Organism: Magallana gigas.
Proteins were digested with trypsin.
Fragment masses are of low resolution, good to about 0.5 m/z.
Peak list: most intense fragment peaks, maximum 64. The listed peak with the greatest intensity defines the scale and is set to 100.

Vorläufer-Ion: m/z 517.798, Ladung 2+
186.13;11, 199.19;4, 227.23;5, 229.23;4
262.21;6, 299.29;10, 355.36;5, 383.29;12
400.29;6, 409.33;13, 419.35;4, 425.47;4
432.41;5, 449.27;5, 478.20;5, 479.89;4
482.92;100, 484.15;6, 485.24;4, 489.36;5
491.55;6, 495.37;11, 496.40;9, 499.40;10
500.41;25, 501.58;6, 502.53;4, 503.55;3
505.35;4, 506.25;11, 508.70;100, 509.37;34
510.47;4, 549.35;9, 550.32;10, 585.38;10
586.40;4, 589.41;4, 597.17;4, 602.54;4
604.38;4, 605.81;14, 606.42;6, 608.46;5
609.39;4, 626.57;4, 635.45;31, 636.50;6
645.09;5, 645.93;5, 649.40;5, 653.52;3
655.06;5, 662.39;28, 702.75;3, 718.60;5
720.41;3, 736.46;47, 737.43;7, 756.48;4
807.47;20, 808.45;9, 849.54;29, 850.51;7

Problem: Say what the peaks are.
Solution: y2 (262.21), y3 (409.33), y5 (635.45), y6 (736.46), y7 (849.54), b2 (186.13), b3 (299.29), b4 (400.29), b6 (626.57), y4-17 (505.35), b4-17 (383.29), b5-18 (495.37), b6-18 (608.46), b7-17 (756.48), precursor-18^2 (508.70), y5 M+1 (636.50), y6 M+1 (737.43), y7 M+1 (850.51)

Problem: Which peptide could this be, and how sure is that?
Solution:
- ANLTILFDK (very strong)

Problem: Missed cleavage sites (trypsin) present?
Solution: The peptide contains none.